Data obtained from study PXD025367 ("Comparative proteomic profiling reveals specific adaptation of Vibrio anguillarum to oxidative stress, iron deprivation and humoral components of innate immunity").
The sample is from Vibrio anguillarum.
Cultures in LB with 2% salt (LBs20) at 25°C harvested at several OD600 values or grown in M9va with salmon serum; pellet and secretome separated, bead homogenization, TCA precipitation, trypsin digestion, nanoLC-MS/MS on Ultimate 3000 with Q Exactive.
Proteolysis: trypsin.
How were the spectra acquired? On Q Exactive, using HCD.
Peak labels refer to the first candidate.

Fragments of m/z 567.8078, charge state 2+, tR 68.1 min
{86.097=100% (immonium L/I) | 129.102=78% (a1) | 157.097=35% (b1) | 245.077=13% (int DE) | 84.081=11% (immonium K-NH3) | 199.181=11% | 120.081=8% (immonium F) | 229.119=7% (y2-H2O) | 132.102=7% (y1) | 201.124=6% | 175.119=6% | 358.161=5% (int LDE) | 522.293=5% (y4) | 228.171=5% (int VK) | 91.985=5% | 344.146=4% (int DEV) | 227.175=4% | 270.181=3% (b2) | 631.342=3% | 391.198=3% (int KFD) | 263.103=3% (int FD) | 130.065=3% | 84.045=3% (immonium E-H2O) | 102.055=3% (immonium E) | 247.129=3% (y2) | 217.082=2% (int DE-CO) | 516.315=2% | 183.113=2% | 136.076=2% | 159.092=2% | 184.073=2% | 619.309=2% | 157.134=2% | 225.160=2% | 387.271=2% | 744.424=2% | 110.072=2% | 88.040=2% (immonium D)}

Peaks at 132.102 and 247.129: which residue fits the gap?
Gap 115.027: aspartate (D), residue mass 115.027.

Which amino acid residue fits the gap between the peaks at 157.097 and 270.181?
Gap: 113.084 | Match: leucine or isoleucine (L/I) | Residue mass: 113.084

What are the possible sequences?
[+43.0058]-LLDEVKFDL (probable)

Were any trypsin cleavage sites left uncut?
The number of missed sites is 1: after K6.